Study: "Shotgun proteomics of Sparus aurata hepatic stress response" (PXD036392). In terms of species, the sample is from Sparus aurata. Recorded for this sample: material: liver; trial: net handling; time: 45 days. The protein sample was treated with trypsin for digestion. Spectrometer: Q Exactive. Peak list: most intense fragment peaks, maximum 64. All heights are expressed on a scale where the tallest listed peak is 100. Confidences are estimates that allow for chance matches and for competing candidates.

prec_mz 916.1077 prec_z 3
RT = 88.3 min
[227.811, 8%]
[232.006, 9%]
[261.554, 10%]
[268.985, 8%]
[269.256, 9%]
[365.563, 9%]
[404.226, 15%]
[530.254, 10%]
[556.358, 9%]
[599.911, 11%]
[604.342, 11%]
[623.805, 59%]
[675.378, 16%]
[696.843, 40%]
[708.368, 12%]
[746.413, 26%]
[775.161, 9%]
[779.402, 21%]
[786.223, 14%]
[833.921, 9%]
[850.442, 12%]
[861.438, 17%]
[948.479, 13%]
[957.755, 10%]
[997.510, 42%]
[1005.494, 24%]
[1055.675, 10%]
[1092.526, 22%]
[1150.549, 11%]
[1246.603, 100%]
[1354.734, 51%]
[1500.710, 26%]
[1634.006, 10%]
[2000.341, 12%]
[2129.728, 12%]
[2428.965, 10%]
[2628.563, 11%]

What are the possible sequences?
- LASGEHIAAFC(cam)LTEPGSGSDAASIQTR, high, 99%

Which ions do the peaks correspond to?
- y3, 404.226
- y5, 604.342
- y6, 675.378
- y7, 746.413
- y8, 861.438
- y9, 948.479
- y10, 1005.494
- y11, 1092.526
- y13, 1246.603
- y13^2, 623.805
- b7, 708.368
- b8, 779.402
- b9, 850.442
- b10, 997.510
- b14, 1500.710

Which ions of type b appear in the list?
b7, b8, b9, b10 and b14.

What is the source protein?
Complex I assembly factor ACAD9, mitochondrial (ACAD9, A0A671WD65), residues 180 to 206.

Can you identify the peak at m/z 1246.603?
Peak at m/z 1246.603, assigned y13: the last 13 residues (PGSGSDAASIQTR), charge 1+.

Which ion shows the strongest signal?
The ion at m/z 1246.603 is y13, corresponding to the last 13 residues (PGSGSDAASIQTR), charge 1+.